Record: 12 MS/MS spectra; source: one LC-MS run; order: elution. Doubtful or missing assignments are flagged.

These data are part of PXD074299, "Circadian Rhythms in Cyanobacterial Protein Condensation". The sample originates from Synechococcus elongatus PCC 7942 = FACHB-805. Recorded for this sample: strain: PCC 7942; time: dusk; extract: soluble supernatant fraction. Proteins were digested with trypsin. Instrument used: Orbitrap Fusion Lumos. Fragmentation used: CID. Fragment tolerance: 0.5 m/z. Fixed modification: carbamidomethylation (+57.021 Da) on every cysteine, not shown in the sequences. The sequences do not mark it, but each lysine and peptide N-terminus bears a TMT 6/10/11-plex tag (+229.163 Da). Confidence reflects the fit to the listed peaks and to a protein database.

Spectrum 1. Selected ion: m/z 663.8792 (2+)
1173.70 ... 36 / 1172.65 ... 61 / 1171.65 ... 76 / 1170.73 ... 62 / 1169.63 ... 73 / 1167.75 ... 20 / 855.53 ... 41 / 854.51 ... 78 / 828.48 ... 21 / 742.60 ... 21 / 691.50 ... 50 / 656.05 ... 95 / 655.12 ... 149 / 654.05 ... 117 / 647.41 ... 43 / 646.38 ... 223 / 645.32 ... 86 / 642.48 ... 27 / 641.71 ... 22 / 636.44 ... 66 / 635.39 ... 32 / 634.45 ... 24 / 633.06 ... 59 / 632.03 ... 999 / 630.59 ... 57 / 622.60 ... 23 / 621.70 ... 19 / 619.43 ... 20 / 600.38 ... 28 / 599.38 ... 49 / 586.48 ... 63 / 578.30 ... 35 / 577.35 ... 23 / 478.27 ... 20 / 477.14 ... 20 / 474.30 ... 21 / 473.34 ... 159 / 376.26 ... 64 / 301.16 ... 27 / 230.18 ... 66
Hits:
  STCIYPK	0.65
Annotated peaks:
mz,ion
473.34,y2
655.12,precursor-H2O²⁺
854.51,b5
636.44,y3
376.26,y1
691.50,b4
855.53,b5+i
578.30,b3
474.30,y2+i
619.43,y3-NH3

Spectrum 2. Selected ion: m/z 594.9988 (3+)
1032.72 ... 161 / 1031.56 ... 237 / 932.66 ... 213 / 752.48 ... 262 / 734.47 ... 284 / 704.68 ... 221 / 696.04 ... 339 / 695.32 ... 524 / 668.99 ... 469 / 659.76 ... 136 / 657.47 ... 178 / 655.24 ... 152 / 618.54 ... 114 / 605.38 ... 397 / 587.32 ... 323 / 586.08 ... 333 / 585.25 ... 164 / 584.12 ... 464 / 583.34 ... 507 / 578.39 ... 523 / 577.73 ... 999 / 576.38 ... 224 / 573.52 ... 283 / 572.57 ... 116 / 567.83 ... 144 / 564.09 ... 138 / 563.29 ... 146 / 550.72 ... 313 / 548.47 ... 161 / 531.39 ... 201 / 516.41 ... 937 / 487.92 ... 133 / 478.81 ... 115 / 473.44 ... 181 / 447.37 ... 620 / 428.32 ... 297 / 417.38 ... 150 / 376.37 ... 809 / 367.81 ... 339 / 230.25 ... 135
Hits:
  VVP(+15.99)NYNVM(+15.99)GTAK	0.70
Annotated peaks:
mz,ion
516.41,b7²⁺
376.37,y1
447.37,y2
695.32,b11-H2O²⁺
668.99,b10²⁺
605.38,y4
428.32,b2
734.47,y5-H2O
752.48,y5
1031.56,b7
704.68,b11²⁺
932.66,b6
531.39,y3-NH3
548.47,y3
1032.72,b7+i
417.38,y6-H2O²⁺
618.54,b9²⁺

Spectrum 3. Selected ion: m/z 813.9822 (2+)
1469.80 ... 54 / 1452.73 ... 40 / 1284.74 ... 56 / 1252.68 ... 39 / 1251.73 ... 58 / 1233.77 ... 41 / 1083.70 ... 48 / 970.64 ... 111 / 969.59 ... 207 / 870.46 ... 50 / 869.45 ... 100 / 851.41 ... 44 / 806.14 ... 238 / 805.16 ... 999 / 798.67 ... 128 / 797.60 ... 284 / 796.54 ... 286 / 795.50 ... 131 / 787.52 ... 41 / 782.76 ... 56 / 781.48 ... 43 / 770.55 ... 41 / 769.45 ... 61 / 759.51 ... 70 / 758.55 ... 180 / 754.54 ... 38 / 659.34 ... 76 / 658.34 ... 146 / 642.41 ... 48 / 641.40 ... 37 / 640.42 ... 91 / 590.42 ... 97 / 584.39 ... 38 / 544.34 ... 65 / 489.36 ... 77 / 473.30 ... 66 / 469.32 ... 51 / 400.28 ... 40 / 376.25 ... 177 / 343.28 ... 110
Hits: no reliable match

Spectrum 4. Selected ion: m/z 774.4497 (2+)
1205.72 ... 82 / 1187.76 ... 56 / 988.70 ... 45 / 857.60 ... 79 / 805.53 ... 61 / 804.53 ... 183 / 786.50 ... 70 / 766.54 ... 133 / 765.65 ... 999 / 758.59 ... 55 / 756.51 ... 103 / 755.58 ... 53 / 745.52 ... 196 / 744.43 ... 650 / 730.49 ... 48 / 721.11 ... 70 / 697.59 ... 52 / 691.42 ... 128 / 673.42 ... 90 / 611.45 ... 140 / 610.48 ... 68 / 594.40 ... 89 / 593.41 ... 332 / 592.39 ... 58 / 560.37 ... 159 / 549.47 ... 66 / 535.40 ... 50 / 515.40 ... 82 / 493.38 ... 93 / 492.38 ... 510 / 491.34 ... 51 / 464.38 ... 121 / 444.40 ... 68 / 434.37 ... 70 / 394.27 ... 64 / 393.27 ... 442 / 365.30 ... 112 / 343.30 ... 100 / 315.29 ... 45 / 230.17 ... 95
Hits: not identified

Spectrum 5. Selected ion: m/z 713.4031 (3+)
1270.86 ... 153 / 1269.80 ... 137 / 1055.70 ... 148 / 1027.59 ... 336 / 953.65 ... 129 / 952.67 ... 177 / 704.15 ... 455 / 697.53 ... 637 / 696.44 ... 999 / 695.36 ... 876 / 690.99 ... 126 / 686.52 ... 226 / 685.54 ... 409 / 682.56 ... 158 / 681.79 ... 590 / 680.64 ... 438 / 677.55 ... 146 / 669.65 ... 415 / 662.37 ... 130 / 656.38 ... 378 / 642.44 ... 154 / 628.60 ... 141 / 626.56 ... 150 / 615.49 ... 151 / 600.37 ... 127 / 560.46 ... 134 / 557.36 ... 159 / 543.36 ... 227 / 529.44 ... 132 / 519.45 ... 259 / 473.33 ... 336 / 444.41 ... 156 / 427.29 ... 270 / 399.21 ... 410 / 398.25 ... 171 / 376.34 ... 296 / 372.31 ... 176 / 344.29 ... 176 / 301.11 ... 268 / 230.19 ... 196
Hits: unidentified

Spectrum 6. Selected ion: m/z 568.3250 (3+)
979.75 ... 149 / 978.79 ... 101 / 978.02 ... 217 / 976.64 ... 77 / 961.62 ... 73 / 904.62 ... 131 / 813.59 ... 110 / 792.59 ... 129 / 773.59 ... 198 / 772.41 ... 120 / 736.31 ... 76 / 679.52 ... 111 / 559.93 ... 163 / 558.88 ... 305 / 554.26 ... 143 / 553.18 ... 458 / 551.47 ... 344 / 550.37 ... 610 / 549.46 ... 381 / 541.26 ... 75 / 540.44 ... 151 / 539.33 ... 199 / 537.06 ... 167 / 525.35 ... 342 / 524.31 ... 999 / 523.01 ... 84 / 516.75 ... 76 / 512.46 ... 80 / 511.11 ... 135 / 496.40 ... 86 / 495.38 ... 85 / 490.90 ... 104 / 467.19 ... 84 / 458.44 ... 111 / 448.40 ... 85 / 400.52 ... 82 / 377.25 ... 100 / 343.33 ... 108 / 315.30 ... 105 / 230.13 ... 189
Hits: unidentified

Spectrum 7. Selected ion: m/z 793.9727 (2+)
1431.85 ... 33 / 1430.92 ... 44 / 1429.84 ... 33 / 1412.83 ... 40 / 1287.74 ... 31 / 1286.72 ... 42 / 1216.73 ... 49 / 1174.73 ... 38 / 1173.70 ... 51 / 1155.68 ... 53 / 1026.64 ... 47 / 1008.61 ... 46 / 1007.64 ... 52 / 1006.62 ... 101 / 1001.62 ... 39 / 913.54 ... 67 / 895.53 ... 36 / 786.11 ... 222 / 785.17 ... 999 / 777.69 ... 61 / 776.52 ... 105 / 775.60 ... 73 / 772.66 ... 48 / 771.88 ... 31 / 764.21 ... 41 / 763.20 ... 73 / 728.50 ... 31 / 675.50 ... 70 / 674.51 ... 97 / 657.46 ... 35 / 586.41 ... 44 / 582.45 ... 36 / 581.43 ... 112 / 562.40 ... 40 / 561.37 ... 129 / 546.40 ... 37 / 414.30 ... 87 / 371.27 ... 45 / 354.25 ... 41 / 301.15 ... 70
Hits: no confident match

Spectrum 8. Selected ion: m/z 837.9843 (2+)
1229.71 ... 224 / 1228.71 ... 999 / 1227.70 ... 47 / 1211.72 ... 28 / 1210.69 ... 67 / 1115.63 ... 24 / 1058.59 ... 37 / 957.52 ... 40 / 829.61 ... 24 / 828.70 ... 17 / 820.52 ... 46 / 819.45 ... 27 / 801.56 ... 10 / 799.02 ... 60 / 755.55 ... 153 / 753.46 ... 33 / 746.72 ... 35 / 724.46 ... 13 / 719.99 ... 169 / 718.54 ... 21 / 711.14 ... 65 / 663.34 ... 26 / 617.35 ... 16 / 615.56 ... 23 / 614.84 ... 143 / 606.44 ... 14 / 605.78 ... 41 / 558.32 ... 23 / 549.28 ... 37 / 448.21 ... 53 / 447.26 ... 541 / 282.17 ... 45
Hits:
  GVAATSLQTGIPIAF	0.90
Matched intensity: 65%; Bond coverage: 4 of 14; From protein: 6,7-dimethyl-8-ribityllumazine synthase (ribH, Q31KZ5); Peptide ends: one end was not made by the enzyme
Annotated peaks:
mz,ion
1228.71,b11
447.26,y4
1229.71,b11+i
1210.69,b11-H2O
448.21,y4+i
957.52,b8
1058.59,b9
1115.63,b10
718.54,y7
617.35,y6

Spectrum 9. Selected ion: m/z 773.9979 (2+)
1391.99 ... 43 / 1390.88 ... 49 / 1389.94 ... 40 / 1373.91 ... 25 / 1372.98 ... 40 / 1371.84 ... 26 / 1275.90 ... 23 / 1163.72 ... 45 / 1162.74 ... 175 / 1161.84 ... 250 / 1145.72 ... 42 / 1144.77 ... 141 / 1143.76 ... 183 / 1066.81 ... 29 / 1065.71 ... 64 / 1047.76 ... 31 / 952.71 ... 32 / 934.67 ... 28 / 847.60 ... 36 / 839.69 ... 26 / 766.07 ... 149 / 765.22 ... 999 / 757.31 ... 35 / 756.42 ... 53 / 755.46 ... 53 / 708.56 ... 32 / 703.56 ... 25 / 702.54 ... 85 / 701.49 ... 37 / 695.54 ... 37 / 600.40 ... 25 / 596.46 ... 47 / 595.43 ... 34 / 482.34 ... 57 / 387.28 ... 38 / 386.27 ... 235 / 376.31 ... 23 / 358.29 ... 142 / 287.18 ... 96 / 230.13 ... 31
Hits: no peptide assigned

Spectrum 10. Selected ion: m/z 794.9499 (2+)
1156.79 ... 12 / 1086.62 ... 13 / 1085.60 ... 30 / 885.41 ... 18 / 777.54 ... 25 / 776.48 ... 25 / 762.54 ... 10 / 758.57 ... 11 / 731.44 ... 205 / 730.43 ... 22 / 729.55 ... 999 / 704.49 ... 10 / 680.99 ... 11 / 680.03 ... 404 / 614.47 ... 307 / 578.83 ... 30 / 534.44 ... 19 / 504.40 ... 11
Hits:
  SALQNAASIAAMVL	0.60
Annotated peaks:
mz,ion
1085.60,b9
1086.62,b9+i
1156.79,b10
504.40,y5

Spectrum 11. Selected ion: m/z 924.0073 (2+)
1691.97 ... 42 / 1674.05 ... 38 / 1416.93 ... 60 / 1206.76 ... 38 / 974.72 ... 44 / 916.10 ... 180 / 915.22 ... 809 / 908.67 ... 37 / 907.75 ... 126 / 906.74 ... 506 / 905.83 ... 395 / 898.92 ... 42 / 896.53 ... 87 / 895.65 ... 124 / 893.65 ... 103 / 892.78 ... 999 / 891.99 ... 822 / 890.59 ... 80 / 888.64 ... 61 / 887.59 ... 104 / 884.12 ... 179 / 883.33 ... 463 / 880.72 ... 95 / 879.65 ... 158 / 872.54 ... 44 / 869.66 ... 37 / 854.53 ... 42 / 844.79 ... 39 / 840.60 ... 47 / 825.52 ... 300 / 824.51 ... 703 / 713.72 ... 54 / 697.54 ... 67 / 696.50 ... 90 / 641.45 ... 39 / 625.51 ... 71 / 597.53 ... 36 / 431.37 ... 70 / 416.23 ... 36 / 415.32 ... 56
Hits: no reliable match

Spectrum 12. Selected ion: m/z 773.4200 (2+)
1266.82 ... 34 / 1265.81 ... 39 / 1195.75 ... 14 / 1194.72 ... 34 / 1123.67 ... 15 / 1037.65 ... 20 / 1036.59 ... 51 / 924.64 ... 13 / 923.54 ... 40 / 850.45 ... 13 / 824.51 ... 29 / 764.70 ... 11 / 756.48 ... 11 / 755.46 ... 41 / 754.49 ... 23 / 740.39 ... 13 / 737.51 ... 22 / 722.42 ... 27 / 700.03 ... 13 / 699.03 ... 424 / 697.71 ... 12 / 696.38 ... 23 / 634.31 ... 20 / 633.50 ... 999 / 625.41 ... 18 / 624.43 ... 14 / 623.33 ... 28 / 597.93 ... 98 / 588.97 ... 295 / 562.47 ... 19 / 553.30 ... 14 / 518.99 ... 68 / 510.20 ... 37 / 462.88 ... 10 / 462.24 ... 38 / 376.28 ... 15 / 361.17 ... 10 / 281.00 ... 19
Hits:
  ANPLAQVLSAAMM	0.90
Matched intensity: 20%; Bond coverage: 8 of 12; From protein: 3-isopropylmalate dehydrogenase (leuB, Q31N34); Peptide ends: one end was not made by the enzyme
Annotated peaks:
mz,ion
597.93,b10²⁺
1036.59,b8
923.54,b7
1265.81,b11
510.20,y5
1194.72,b10
1266.82,b11+i
824.51,b6
623.33,y6
722.42,y7
696.38,b5
1037.65,b8+i
625.41,b4
1123.67,b9
624.43,y6+i
1195.75,b10+i
924.64,b7+i